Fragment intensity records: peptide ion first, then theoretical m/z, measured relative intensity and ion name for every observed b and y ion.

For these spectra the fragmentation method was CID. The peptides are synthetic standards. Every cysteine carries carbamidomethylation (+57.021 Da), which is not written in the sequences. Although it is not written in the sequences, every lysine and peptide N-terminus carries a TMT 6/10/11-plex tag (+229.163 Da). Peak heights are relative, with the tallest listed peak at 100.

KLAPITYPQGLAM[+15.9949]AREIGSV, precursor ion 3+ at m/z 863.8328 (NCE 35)
1. 294.218:4 b1++
2. 350.760:7 b2++
3. 386.278:34 b3++
4. 434.805:10 b4++
5. 475.242:3 y9++
6. 491.347:33 b5++
7. 531.784:3 y10++
8. 541.871:53 b6++
9. 587.428:10 b1
10. 623.402:100 b7++
11. 624.324:11 y12++
12. 660.367:10 y6
13. 671.929:5 b8++
14. 672.851:81 y13++
15. 700.512:12 b2
16. 731.405:15 y7
17. 735.958:26 b9++
18. 754.382:15 y14++
19. 764.469:32 b10++
20. 771.549:32 b3
21. 804.906:11 y15++
22. 821.011:62 b11++
23. 878.440:11 y8
24. 909.975:7 y17++
25. 930.047:10 b13++
26. 945.493:1 y18++
27. 949.477:23 y9
28. 965.565:4 b14++
29. 981.686:21 b5
30. 1002.035:1 y19++
31. 1043.616:8 b15++
32. 1062.561:10 y10
33. 1082.734:25 b6
34. 1108.137:8 b16++
35. 1119.583:26 y11
36. 1164.679:15 b17++
37. 1193.190:11 b18++
38. 1236.706:4 b19++
39. 1245.797:56 b7
40. 1247.641:15 y12
41. 1344.694:60 y13
42. 1507.757:5 y14
43. 1608.805:4 y15
44. 1818.942:4 y17

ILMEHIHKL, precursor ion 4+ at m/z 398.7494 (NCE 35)
1. 132.102:4 y1
2. 292.859:22 y5+++
3. 313.713:12 y3++
4. 335.873:6 y6+++
5. 343.254:47 b1
6. 368.546:93 b7+++
7. 370.255:62 y4++
8. 379.553:13 y7+++
9. 417.248:3 y8+++
10. 427.244:20 b5++
11. 438.784:61 y5++
12. 456.338:89 b2
13. 483.786:13 b6++
14. 487.632:100 b8+++
15. 489.360:27 y2
16. 503.306:99 y6++
17. 552.315:18 b7++
18. 568.826:64 y7++
19. 587.379:18 b3
20. 625.368:2 y8++
21. 626.419:21 y3
22. 716.421:9 b4
23. 739.503:4 y4
24. 853.480:1 b5
25. 966.564:1 b6

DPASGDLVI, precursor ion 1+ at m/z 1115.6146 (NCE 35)
1. 345.197:10 b1
2. 513.287:6 b3
3. 600.319:5 b4
4. 657.341:3 b5
5. 674.372:2 y7
6. 771.425:18 y8
7. 772.367:89 b6
8. 885.452:51 b7
9. 984.520:100 b8

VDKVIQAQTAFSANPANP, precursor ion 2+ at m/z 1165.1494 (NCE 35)
1. 398.203:2 y4
2. 444.266:2 b2
3. 721.443:2 b9++
4. 756.961:4 b10++
5. 830.495:8 b11++
6. 874.011:5 b12++
7. 900.592:10 b4
8. 909.530:5 b13++
9. 966.551:28 b14++
10. 1013.676:4 b5
11. 1015.078:4 b15++
12. 1050.596:18 b16++
13. 1107.618:100 b17++
14. 1117.527:1 y11
15. 1141.734:3 b6
16. 1212.772:2 b7
17. 1340.830:4 b8
18. 1441.878:2 b9
19. 1512.915:4 b10
20. 1659.983:4 b11
21. 1747.015:2 b12
22. 1818.053:3 b13
23. 1932.095:6 b14

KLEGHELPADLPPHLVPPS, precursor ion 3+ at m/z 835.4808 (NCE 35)
1. 300.155:10 y3
2. 512.308:2 y5
3. 576.843:5 b6++
4. 587.428:2 b1
5. 633.385:11 b7++
6. 700.512:2 b2
7. 717.429:2 b9++
8. 774.943:26 b10++
9. 809.933:2 y15++
10. 843.472:1 y8
11. 880.011:2 b12++
12. 956.556:3 y9
13. 997.067:3 b14++
14. 1053.609:14 b15++
15. 1103.143:100 b16++
16. 1239.673:2 y12
17. 1265.762:1 b7
18. 1548.879:3 b10
19. 1661.963:2 b11